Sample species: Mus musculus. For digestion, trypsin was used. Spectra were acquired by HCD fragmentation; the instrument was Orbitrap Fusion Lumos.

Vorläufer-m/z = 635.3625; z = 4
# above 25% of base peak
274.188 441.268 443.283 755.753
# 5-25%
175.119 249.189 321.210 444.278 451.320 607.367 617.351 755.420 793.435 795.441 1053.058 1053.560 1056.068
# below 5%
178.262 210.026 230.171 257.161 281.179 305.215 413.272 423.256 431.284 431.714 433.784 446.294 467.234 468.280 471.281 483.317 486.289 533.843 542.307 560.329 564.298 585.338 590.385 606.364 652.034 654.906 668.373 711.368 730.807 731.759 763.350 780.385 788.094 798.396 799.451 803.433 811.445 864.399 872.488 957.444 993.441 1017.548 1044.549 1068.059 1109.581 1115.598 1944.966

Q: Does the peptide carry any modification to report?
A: Yes, this peptide carries a TMTpro tag on the N-terminus, a TMTpro tag on K2 and carbamidomethylation on C7.

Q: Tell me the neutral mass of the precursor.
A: Subtract 1.00728 from the m/z and multiply the result by 4: 2537.421 Da.

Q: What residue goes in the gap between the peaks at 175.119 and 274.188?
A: The spacing comes out at 99.069. That corresponds to valine (V), residue mass 99.068.

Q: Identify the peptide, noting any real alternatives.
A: (+304.21)-EK(+304.21)VTLEC(+57.02)ELSRPVDVR
Assignment confidence: 99%
Could also be: -

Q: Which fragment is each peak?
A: 274.19 [y2], 755.75 [b14^3+], 175.12 [y1], 654.91 [b6^2+], 533.84 [b4^2+], 257.16 [y2-NH3], 585.34 [y5], 483.32 [b3^2+], 590.39 [b5^2+], 305.22 [tag ion], 652.03 [b11^3+], 471.28 [y8^2+], 811.45 [y7-NH3], 433.78 [b2^2+]

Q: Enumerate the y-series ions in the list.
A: y1, y2, y5 and y8.

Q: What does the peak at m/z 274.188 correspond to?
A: The m/z 274.188 peak is y2, meaning the last 2 residues (VR), charge 1+.